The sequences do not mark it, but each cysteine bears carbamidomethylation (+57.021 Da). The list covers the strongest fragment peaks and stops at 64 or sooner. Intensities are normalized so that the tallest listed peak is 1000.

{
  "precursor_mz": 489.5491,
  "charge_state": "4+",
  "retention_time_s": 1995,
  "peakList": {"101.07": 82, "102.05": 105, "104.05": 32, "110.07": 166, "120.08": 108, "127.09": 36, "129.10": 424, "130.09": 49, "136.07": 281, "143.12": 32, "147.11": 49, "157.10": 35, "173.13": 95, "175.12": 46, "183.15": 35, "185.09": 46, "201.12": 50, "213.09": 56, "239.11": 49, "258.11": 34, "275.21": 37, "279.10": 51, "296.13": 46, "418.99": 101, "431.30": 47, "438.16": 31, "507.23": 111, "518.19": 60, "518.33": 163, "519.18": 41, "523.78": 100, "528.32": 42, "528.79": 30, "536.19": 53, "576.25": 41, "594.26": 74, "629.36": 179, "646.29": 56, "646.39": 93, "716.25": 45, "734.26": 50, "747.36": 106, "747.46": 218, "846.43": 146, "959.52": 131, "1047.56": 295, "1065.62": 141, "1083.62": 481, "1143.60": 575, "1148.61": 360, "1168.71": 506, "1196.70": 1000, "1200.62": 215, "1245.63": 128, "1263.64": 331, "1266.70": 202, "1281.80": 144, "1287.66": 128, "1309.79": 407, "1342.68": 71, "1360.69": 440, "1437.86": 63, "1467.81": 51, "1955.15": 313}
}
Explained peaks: [(147.11, "y1 +K"), (275.21, "y2 +K"), (431.30, "y4 +GV"), (518.33, "y5 +S"), (646.39, "y6 +Q"), (1083.62, "b10"), (1196.70, "b11 +L"), (1309.79, "b12 +L"), (1437.86, "b13 +Q"), (129.10, "y1-H2O"), (130.09, "y1-NH3"), (629.36, "y6-NH3"), (127.09, "b2-NH3²⁺"), (1065.62, "b10-H2O"), (1168.71, "a11"), (1281.80, "a12"), (101.07, "immonium Q")]
Candidate peptides:
1) RLSLVSRSPSLLQSGVKK (90%)
Elemental formula: C85H155N27O25; Theoretical neutral mass: 1954.1687 Da; Precursor error: -0.7 ppm; Share of listed intensity explained: 40%; Cleavages seen: 7 of 17; Protein: Myb-binding protein 1A (Mybbp1a, Q7TPV4); Position in protein: 1316-1333; Order not shown by the fragments: R1-S10, G15-V16

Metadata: The sample analysed here came from Mus musculus. The analysis was done without digesting the sample with a protease. What were the spectra measured on? Q Exactive.